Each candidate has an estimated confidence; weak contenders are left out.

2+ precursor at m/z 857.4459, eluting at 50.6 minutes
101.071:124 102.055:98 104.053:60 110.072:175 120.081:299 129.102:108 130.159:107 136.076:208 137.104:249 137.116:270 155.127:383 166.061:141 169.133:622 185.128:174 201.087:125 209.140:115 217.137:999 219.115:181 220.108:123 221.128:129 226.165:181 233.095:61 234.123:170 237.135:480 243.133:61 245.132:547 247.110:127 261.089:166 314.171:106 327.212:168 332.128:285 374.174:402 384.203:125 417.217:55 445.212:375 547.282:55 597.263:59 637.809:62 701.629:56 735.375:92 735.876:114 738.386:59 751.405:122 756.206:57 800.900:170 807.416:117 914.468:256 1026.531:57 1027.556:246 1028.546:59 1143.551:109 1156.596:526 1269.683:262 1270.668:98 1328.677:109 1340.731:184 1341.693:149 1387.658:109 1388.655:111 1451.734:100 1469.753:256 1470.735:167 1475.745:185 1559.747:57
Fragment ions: y1 = 155.127 | y2 = 226.165 | y3 = 327.212 | y6 = 751.405 | y7 = 914.468 | y8 = 1027.556 | y9 = 1156.596 | y10 = 1269.683 | y11 = 1340.731 | y12 = 1469.753 | y12^2 = 735.375 | y13^2 = 800.900 | b2 = 245.132 | b3 = 374.174 | b4 = 445.212 | b11 = 1387.658 | b13 = 1559.747 | y1-H2O = 137.116 | y2-NH3 = 209.140 | y12-H2O = 1451.734 | b12-H2O = 1470.735 | a2 = 217.137 | a4 = 417.217 | internal-AI = 185.128 | internal-EA = 201.087 | internal-ME-CO = 233.095 | internal-IE = 243.133 | internal-ME = 261.089 | internal-EAI = 314.171 | internal-MEA = 332.128 | imm(E) = 102.055 | imm(M) = 104.053 | imm(Y) = 136.076 | y12^2+i = 735.876 | b11+i = 1388.655
Candidate: IMEAIELYR(+10.01)EETAK(+8.01) [99%]
Mods: a heavy SILAC label on R9 and a heavy SILAC label on K14
From protein: WD repeat-containing protein 3 (WDR3, Q9UNX4)
Location: 760-773
Taxon: Homo sapiens

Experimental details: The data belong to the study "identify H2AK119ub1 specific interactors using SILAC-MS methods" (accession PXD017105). The sample analysed here came from Homo sapiens. Experimental condition: strain: HEK293T; material: nuclear extract pull-down; extract: mononucleosome pull-down, in-gel digest; bait: H2AK119ub1 mononucleosome and unmodified H2A mononucleosome mixed. The enzyme used for digestion was trypsin. MS2 spectra: HCD, acquired on Q Exactive.